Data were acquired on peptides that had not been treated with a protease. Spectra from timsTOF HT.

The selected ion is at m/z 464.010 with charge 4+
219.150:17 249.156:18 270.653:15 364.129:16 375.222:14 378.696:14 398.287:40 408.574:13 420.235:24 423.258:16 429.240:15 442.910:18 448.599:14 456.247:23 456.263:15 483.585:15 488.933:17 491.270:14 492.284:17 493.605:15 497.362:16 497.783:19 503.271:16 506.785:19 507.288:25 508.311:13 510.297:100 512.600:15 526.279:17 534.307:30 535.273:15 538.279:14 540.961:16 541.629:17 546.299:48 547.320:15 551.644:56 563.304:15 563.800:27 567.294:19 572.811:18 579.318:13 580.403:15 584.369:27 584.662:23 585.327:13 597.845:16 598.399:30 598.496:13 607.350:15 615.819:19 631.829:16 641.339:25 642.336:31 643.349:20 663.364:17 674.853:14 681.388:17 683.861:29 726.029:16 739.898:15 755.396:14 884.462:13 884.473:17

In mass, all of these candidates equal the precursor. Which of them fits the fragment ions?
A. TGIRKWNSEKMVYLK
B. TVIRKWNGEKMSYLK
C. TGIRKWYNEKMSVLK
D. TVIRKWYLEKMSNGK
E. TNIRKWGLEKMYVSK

Candidate B.

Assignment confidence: almost certain, 99%
Assignments: 510.297 (y4) | 551.644 (y13^3+) | 398.287 (int IRK) | 598.399 (b5) | 584.369 (int IRKW) | 641.339 (y5) | 584.662 (y14^3+) | 663.364 (b11-18^2+) | 492.284 (y4-18) | 497.362 (int VIRK) | 423.258 (y3) | 597.845 (b10-18^2+) | 535.273 (y9^2+) | 580.403 (b5-18) | 585.327 (int RKWN)